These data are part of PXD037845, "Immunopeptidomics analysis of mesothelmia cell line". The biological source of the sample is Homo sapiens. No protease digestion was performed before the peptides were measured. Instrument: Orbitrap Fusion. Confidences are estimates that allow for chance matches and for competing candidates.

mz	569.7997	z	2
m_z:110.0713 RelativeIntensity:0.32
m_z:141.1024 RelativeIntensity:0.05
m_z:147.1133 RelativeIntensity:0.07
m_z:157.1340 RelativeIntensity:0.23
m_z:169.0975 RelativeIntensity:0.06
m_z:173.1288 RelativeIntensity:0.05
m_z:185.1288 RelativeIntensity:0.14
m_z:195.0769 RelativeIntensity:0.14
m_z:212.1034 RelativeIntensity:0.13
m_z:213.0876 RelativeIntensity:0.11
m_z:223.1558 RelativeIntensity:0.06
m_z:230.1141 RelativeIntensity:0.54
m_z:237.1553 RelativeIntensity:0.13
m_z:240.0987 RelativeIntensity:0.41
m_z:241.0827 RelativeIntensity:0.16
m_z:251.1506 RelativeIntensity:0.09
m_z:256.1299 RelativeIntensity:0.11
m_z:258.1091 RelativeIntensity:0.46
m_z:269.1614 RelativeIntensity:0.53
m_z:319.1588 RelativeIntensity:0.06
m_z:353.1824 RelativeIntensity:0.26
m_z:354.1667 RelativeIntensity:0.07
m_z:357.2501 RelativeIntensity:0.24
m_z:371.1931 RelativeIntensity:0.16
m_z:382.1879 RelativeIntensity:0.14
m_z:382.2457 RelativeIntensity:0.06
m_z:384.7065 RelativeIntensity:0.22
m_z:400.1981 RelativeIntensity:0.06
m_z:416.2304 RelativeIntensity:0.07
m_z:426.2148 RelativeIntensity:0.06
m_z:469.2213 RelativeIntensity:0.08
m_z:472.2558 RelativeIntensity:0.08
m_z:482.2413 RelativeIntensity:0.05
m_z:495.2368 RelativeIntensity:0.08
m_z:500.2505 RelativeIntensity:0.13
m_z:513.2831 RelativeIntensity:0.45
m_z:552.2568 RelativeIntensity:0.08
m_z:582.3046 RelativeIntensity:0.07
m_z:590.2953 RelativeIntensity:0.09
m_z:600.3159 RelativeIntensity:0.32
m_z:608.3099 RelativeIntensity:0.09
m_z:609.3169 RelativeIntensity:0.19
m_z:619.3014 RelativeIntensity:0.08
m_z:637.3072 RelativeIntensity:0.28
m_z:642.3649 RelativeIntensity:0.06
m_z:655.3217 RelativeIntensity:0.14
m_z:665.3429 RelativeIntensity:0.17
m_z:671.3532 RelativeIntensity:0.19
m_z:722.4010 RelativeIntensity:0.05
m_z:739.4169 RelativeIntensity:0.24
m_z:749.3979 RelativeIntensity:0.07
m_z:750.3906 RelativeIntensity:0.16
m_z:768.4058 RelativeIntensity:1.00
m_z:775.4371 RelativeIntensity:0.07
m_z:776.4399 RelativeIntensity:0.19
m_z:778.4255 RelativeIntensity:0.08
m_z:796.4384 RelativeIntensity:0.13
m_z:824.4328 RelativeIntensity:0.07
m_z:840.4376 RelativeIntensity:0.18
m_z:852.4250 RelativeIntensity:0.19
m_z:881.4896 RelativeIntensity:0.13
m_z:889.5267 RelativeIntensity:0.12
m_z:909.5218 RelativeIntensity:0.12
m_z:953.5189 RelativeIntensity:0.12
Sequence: QEIPASPFHI
Chance of being right: 0.99
PTMs: none | Theoretical neutral mass: 1137.5819 Da | Matched intensity: 63% | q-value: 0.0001 | Neutral mass: 1137.585 Da | Order not fixed by the main ion series: Q1-E2, H9-I10
Explained peaks: 110.0713 (immonium H) | 141.1024 (internal PA-28) | 169.0975 (internal PA) | 230.1141 (a2) | 240.0987 (b2-18) | 241.0827 (b2-17) | 251.1506 (y2-18) | 256.1299 (internal PAS) | 258.1091 (b2) | 269.1614 (y2) | 353.1824 (b3-18) | 354.1667 (b3-17) | 371.1931 (b3) | 382.1879 (internal PFH) | 384.7065 (y7^2) | 416.2304 (y3) | 469.2213 (internal SPFH) | 500.2505 (internal PASPF) | 513.2831 (y4) | 582.3046 (y5-18) | 600.3159 (y5) | 608.3099 (b6-18) | 637.3072 (internal PASPFH) | 671.3532 (y6) | 750.3906 (y7-18) | 768.4058 (y7) | 852.4250 (b8-18) | 881.4896 (y8)